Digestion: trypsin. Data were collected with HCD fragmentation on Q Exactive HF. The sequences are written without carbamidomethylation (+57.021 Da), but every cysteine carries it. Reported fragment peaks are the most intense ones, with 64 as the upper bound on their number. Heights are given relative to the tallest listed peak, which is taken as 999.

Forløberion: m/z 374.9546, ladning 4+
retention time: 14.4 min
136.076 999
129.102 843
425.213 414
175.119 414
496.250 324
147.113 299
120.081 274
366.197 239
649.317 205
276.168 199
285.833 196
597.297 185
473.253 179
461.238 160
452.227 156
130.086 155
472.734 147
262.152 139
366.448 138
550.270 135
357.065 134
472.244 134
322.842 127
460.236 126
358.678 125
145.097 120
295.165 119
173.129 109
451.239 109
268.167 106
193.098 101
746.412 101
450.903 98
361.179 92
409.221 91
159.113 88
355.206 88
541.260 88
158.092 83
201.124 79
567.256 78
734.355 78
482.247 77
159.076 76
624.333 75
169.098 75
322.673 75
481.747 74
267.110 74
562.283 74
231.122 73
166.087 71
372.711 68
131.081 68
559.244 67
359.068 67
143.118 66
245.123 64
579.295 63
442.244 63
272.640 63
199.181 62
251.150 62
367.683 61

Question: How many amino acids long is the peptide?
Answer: 13 amino acid residues.

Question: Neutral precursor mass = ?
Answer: The value is 1495.789 Da, the product of (m/z − 1.00728) and 4.

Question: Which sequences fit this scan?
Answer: KGVLHEVHTAYSR (0.99)

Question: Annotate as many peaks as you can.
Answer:
Imm-Y	136.076
y1-NH3	158.092
b2-NH3	169.098
y1	175.119
y2-NH3	245.123
y2	262.152
b5++	268.167
y6-H2O++	358.678
y6++	367.683
int VHTA	409.221
y3	425.213
b8-NH3++	442.244
y8-H2O++	472.734
y4	496.250
y9-H2O++	541.260
y9++	550.270
y5-H2O	579.295
y5	597.297
y6	734.355
b7-NH3	746.412

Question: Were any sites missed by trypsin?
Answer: 1 (after K1).

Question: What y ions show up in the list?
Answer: y1, y2, y3, y4, y5, y6 and y9.

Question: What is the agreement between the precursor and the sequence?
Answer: Error -0.2 ppm vs. calculated m/z 374.9547.